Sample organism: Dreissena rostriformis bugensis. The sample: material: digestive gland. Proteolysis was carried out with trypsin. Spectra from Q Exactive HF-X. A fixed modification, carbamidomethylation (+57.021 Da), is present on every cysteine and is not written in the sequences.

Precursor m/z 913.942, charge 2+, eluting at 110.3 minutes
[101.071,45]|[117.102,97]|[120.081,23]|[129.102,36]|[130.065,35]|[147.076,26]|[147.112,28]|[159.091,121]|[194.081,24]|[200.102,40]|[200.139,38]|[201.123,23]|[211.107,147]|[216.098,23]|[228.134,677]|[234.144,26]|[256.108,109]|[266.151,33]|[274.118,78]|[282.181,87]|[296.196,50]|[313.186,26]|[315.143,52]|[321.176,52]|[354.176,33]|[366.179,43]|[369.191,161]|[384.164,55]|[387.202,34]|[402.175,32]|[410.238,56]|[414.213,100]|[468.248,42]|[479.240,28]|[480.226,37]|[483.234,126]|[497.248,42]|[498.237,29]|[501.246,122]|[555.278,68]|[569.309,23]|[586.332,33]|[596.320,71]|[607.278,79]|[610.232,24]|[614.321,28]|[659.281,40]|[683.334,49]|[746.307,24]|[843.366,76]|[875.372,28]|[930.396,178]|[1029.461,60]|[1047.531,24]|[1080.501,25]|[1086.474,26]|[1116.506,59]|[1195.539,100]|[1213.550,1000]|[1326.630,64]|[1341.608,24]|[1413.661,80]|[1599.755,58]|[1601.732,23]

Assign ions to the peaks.
147.11	y1
234.14	y2
321.18	y3
468.25	y4
555.28	y5
683.33	y6
843.37	y7
930.40	y8
1029.46	y9
1116.51	y10
1213.55	y11
607.28	y11 2+
1326.63	y12
1413.66	y13
1599.76	y14
228.13	b2
414.21	b3
501.25	b4
614.32	b5
129.10	y1-H2O
1195.54	y11-H2O
211.11	b2-NH3
483.23	b4-H2O
596.32	b5-H2O
1341.61	b12-H2O
200.14	a2
586.33	a5
201.12	internal SL
216.10	internal QS
256.11	internal WS-H2O
274.12	internal WS
315.14	internal QW
369.19	internal WSL-H2O
384.16	internal QWS-H2O
387.20	internal WSL
402.18	internal QWS
659.28	internal PSVSCQ
101.07	imm(Q)
120.08	imm(F)
159.09	imm(W)

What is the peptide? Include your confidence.
VQWSLPSVSCQSFSSK
How sure: secure
Runners-up: none

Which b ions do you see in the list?
b2, b3, b4 and b5.

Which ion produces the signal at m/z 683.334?
Ion: y6. m/z: 683.334. Corresponds to the last 6 residues (QSFSSK), charge 1+.

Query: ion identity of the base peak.
The peak at m/z 1213.550 is the ion y11, which here means the last 11 residues (PSVSCQSFSSK), charge 1+.

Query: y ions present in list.
y1, y2, y3, y4, y5, y6, y7, y8, y9, y10, y11, y12, y13 and y14.